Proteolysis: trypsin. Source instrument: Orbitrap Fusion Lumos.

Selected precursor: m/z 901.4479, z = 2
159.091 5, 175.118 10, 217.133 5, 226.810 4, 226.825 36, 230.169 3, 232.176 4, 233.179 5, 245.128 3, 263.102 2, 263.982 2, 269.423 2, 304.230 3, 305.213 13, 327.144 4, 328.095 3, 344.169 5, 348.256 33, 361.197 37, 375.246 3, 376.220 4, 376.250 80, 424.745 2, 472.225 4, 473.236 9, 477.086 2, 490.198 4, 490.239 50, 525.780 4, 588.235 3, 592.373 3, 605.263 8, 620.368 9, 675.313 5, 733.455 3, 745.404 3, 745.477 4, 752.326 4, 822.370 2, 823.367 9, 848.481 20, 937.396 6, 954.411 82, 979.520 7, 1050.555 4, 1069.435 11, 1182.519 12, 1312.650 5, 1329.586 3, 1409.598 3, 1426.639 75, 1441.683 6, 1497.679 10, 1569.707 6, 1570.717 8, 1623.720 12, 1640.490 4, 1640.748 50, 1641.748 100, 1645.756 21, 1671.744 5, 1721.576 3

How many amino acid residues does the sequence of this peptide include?
Length: 12 residues.

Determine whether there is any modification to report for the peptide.
Yes, namely a TMTpro tag on the N-terminus.

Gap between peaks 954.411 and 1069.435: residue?
A residue mass of 115.027, that of aspartate (D), matches the observed gap of 115.024.

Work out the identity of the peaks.
175.12 = y(1) +R | 361.20 = y(2) +W | 490.24 = y(3) +E | 605.26 = y(4) +D | 752.33 = y(5) +F | 823.37 = y(6) +A | 954.41 = y(7) +M | 1069.44 = y(8) +D | 1182.52 = y(9) +L | 1329.59 = y(10) +F | 1426.64 = y(11) +P | 376.25 = b(1) +(tmtpro)-A | 620.37 = b(3) +PF | 733.46 = b(4) +L | 848.48 = b(5) +D | 979.52 = b(6) +M | 1050.56 = b(7) +A | 1312.65 = b(9) +FD | 1441.68 = b(10) +E | 344.17 = y(2)-NH3 | 472.23 = y(3)-H2O | 588.24 = y(4)-NH3 | 1409.60 = y(11)-NH3 | 348.26 = a(1) | 592.37 = a(3) | 217.13 = internal PF-CO | 245.13 = internal PF | 263.10 = internal FD | 473.24 = internal PFLD | 675.31 = internal PFLDMA | 159.09 = imm. W | 305.21 = intact tag

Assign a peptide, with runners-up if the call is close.
(tmtpro)-APFLDMAFDEWR
Posterior probability: 99%
Also possible: n/a

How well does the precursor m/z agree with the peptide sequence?
The error is -1.0 ppm relative to the theoretical m/z of 901.4488.

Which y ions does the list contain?
y1, y2, y3, y4, y5, y6, y7, y8, y9, y10 and y11.

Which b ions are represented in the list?
b1, b3, b4, b5, b6, b7, b9 and b10.

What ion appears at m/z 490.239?
That's y(3) at m/z 490.239, in other words the last 3 residues (EWR), charge 1+.